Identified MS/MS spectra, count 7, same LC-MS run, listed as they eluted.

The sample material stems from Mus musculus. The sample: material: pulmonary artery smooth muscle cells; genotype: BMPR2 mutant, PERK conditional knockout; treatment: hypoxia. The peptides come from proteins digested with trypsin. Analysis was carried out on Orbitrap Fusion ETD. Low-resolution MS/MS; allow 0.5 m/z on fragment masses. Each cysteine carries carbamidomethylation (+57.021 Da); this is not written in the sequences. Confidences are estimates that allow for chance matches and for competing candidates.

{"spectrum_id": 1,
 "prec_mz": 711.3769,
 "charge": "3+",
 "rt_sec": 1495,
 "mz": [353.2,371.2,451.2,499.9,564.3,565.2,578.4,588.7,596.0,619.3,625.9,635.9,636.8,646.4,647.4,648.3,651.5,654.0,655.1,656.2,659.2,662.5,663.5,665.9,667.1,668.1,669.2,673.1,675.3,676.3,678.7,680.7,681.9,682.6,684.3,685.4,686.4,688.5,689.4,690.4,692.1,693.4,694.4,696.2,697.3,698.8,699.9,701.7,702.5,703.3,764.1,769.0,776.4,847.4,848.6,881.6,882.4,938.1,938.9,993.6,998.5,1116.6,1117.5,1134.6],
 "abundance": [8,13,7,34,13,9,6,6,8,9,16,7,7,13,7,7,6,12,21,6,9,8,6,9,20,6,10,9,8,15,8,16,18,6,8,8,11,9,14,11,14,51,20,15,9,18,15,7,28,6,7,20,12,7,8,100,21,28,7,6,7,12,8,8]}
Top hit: EKLPQPVQVDPVTHCKEK (99%)
Bonds covered: 7 of 17 | Measured neutral mass: 2131.109 Da
Matched peaks: 881.6 [y15 2+], 693.4 [b6], 499.9 [y8 2+], 938.1 [y16 2+], 769.0 [y13 2+], 694.4 [b6 13C], 625.9 [y16 3+], 676.3 [b6-NH3], 564.3 [y4], 371.2 [b3], 1116.6 [b10-H2O], 665.9 [b12 2+], 675.3 [b6-H2O], 1134.6 [b10], 684.3 [y5-NH3], 353.2 [b3-H2O], 998.5 [y8], 578.4 [b5-H2O]

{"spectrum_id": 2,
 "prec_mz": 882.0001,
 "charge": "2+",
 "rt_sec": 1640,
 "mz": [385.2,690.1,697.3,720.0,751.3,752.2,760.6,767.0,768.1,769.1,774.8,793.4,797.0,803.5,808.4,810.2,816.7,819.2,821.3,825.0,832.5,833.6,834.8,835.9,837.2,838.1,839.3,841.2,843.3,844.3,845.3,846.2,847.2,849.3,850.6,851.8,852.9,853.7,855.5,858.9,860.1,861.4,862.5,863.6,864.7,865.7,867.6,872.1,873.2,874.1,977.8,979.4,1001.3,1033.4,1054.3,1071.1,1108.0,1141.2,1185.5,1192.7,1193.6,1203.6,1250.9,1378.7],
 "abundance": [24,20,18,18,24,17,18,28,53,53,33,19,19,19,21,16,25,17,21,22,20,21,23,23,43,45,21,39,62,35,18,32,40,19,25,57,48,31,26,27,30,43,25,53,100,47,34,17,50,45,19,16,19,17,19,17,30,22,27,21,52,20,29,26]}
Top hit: LTGVSISQVNHNKPLR (90%)
Bonds covered: 4 of 15 | Measured neutral mass: 1761.986 Da
Matched peaks: 873.2 [parent-H2O 2+], 867.6 [b9-H2O], 774.8 [y14 2+], 1378.7 [b13], 385.2 [y3], 1192.7 [y10], 977.8 [y8]

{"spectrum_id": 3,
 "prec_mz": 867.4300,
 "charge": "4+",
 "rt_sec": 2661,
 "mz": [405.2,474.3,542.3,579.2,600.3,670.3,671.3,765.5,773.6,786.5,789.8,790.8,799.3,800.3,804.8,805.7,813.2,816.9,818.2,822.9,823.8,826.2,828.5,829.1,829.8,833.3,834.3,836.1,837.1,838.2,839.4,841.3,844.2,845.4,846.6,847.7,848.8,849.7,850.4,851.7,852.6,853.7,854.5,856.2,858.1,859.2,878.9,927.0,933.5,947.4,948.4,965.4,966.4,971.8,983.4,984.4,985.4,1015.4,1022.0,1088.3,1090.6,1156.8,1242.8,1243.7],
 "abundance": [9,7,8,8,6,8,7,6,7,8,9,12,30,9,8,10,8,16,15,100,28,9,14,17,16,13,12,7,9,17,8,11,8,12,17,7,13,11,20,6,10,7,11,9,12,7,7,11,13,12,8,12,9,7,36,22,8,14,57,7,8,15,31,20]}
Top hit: VLVHPPQDGEDEPELVQKETATAPTDPPAPTST (90%)
Bonds covered: 5 of 32 | Measured neutral mass: 3465.691 Da
Matched peaks: 1022.0 [b29 3+], 983.4 [y10], 1242.8 [b23 2+], 984.4 [y10 13C], 1156.8 [b21 2+], 828.5 [b15 2+], 405.2 [y4], 670.3 [y7]

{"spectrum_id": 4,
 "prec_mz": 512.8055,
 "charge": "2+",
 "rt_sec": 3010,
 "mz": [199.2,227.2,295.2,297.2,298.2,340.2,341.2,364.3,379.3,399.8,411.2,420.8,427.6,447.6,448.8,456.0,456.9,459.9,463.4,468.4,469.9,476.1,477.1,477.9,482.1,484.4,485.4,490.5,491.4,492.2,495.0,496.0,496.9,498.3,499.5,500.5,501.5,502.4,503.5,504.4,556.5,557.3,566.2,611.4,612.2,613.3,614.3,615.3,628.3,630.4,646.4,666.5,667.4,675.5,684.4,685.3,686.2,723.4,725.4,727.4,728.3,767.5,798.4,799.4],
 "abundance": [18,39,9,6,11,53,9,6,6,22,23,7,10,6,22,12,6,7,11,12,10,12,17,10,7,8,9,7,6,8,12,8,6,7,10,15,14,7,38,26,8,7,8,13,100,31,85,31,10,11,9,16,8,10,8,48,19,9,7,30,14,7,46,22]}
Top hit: IILPESAPGK (90%)
Bonds covered: 3 of 9 | Measured neutral mass: 1023.596 Da
Matched peaks: 340.2 [b3], 685.3 [y7], 798.4 [y8], 227.2 [b2], 503.5 [parent-H2O 2+], 399.8 [y8 2+], 799.4 [y8 13C], 686.2 [y7 13C], 199.2 [a2], 566.2 [b5]

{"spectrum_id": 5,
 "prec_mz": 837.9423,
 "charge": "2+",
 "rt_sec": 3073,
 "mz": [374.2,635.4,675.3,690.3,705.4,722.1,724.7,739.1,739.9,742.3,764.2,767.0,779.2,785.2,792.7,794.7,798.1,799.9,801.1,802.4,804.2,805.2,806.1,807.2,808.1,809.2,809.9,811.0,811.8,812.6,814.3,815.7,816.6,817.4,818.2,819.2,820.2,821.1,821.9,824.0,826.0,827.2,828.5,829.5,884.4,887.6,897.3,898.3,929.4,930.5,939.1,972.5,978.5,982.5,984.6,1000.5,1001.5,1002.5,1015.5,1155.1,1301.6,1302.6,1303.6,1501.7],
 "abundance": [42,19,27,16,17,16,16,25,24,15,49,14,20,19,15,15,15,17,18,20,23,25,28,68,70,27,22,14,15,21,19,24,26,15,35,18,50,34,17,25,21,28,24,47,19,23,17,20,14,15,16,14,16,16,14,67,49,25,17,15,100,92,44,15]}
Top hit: SFGNLRPVLAMDAQR (90%)
Bonds covered: 6 of 14 | Measured neutral mass: 1673.870 Da
Matched peaks: 1301.6 [b12], 1302.6 [b12 13C], 1000.5 [y9], 1001.5 [y9 13C], 374.2 [y3], 675.3 [b6], 804.2 [y7], 635.4 [y11 2+], 982.5 [y9-H2O], 794.7 [y14 2+], 984.6 [b9]

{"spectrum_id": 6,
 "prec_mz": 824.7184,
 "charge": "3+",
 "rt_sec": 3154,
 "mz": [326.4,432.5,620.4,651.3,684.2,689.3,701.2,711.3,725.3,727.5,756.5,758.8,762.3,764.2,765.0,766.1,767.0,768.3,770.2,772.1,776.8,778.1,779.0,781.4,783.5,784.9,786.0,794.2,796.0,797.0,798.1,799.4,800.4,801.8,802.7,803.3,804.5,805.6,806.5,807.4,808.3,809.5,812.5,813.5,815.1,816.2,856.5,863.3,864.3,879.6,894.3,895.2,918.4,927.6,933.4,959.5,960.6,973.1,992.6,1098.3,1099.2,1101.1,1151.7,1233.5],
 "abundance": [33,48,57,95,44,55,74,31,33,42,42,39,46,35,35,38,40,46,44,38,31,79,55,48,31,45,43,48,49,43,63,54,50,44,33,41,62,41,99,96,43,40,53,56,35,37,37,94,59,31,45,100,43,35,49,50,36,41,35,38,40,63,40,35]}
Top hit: GIPSEAESFTTLSCEPDPPNAPR (90%)
Bonds covered: 10 of 22 | Measured neutral mass: 2471.133 Da
Matched peaks: 895.2 [y16 2+], 651.3 [y6], 863.3 [y8], 778.1 [y14 2+], 1101.1 [b21 2+], 864.3 [y8 13C], 620.4 [y11 2+], 959.5 [y17 2+], 684.2 [b7], 918.4 [b9], 727.5 [y13 2+], 1151.7 [y21 2+], 1233.5 [b12], 992.6 [y9]

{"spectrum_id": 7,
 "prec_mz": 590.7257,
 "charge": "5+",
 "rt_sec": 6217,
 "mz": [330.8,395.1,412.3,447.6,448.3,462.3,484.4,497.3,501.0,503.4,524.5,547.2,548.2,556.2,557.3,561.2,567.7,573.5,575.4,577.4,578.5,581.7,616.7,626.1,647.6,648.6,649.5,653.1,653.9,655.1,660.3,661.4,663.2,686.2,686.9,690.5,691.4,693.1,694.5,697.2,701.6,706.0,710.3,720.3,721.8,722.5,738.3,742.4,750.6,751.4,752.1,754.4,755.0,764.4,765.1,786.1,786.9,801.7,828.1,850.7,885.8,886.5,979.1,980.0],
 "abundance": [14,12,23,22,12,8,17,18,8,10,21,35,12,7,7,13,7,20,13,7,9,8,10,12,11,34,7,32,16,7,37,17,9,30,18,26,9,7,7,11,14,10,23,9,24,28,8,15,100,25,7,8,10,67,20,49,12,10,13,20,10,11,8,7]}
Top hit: GHAAPILYAVWAEAGFLPEAELLNLRK (90%)
Bonds covered: 9 of 26 | Measured neutral mass: 2948.592 Da
Matched peaks: 750.6 [y13 2+], 764.4 [y20 3+], 786.1 [y14 2+], 660.3 [b7], 547.2 [b6], 648.6 [y11 2+], 653.1 [y17 3+], 690.5 [b13 2+], 412.3 [b8 2+], 850.7 [y15 2+], 497.3 [b10 2+], 661.4 [b7 13C], 330.8 [b7 2+], 828.1 [b16 2+], 548.2 [b6 13C], 626.1 [b12 2+], 979.1 [y17 2+], 754.4 [b15 2+]